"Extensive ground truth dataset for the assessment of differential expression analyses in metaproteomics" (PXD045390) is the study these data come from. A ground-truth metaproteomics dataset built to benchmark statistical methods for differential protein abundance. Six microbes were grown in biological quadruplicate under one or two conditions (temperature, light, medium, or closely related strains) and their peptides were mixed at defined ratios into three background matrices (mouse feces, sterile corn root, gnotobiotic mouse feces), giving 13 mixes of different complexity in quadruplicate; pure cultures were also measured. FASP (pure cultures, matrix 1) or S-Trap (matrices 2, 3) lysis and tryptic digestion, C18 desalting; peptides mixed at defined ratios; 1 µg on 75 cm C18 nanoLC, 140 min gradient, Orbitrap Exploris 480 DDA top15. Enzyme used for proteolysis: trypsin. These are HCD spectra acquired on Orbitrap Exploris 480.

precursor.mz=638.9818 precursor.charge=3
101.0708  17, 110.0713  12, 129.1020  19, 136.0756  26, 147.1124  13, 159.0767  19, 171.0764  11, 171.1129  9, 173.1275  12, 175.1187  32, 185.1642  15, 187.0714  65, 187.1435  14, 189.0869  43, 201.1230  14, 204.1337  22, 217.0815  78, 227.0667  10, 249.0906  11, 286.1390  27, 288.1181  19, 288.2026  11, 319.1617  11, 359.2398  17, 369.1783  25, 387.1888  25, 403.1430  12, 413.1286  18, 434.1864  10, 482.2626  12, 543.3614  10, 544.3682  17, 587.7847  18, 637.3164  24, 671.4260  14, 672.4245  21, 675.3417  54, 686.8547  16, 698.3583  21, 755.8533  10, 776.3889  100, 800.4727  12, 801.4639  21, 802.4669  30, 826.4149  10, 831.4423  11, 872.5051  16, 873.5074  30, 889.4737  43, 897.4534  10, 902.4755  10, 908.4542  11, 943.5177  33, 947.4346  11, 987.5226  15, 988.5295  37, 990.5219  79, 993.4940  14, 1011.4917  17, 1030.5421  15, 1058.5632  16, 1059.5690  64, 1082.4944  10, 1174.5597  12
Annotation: 101.07 -> a(1), 110.07 -> immonium H, 136.08 -> immonium Y, 175.12 -> y(1), 227.07 -> b(2)-NH3, 413.13 -> b(4)-NH3, 587.78 -> y(10)²⁺, 637.32 -> y(11)²⁺, 686.85 -> y(12)²⁺, 698.36 -> y(6), 826.41 -> y(7), 897.45 -> y(8), 993.49 -> y(9)-H2O, 1011.49 -> y(9), 1174.56 -> y(10)
Leading candidate: QDEGLVVYNAQHESLGR
Estimated confidence: 0.99
PTMs: none
Formula: C81H127N25O29
Monoisotopic mass: 1913.9232 Da
Mass error: +0.2 ppm
Share of listed intensity explained: 18%
Cleavages seen: 8 of 16
Termini: one end was not made by the enzyme
Order taken from the database: Q1-L5, H12-G16